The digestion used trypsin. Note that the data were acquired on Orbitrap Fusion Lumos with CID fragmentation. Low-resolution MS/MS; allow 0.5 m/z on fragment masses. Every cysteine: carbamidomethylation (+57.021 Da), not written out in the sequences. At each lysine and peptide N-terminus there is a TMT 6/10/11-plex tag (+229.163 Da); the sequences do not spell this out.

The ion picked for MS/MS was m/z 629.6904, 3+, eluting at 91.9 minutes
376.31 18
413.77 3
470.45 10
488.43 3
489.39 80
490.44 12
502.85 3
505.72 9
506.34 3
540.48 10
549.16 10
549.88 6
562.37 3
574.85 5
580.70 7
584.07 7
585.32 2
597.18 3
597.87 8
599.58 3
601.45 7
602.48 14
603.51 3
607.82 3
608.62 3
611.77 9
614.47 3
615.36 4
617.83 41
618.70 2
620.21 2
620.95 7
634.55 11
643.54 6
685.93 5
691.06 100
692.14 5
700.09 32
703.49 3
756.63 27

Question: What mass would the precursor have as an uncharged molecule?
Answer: The calculation (m/z − 1.00728) × 3 returns 1886.049 Da.

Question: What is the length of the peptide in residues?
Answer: Residues: 13.

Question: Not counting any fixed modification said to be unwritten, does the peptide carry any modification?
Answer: No, none.

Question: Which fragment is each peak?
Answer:
376.31	y1 +K
489.39	y2 +I
602.48	y3 +I
703.49	y4 +T
470.45	b6++
505.72	b7++ +A
549.16	b8++ +S
700.09	b11++ +STI
756.63	b12++ +I
540.48	b8-H2O++
634.55	b10-H2O++
691.06	b11-H2O++
490.44	y2 isotope
603.51	y3 isotope

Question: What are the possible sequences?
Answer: HEDTNLASSTIIK (prob. 99%)